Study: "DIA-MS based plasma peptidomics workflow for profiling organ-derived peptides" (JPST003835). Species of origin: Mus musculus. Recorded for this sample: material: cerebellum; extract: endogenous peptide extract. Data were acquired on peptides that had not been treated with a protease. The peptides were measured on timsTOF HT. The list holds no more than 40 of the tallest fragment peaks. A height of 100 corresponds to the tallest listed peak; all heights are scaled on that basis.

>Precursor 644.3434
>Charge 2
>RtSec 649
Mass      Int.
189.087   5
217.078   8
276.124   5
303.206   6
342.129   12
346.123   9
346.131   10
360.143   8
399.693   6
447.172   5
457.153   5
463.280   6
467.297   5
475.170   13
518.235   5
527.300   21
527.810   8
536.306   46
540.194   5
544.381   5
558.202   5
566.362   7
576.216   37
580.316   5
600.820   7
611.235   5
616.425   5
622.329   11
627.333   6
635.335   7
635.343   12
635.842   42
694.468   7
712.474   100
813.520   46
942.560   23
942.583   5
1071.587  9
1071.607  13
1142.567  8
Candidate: SEEETPAKLGVK
Posterior probability: 0.99
Elemental formula: C55H94N14O21
Theoretical neutral mass: 1286.6718 Da
Cleavages seen: 7 of 11
Protein match: Neurofilament heavy polypeptide (Nefh, P19246)
Position in protein: 965-976
Protein's organism: Mus musculus
Fragment ions:
a2	189.087
b2	217.078
y3	303.206
b3	346.123
a4	447.172
b4-H2O	457.153
y9-NH3++	463.280
PAKLG internal	467.297
b4	475.170
y10-H2O++	527.300
y10++	536.306
y5	544.381
b5-H2O	558.202
PAKLGV internal	566.362
b5	576.216
y11++	600.820
p-H2O++	635.335
p-NH3++	635.842
y7	712.474
y8	813.520
y9	942.560
y10	1071.607